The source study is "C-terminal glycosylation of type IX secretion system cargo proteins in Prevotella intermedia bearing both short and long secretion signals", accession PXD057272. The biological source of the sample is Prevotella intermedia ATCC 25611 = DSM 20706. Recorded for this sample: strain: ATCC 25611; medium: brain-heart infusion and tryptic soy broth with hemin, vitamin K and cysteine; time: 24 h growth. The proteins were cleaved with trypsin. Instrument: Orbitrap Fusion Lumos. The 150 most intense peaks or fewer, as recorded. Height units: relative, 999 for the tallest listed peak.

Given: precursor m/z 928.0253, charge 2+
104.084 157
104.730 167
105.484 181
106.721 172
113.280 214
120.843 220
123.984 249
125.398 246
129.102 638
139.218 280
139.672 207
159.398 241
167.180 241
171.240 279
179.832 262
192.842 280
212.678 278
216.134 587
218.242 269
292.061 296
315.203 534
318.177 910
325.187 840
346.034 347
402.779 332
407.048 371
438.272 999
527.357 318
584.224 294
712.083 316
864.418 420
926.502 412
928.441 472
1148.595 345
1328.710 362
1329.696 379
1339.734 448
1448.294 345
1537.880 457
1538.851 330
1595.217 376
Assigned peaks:
129.10,y1-H2O
216.13,b2
315.20,b3
318.18,y3
527.36,b5
1328.71,y12
1339.73,b12
1537.88,b14
Call: SKVLVDHFGKVEVVNGK
Match confidence: fairly high
Modified residues: none | Calculated mass: 1854.0363 Da | Error: -0.2 ppm | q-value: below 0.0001 | Residues the ladder does not order: S1-K2, L4-V5, D6-E12, N15-K17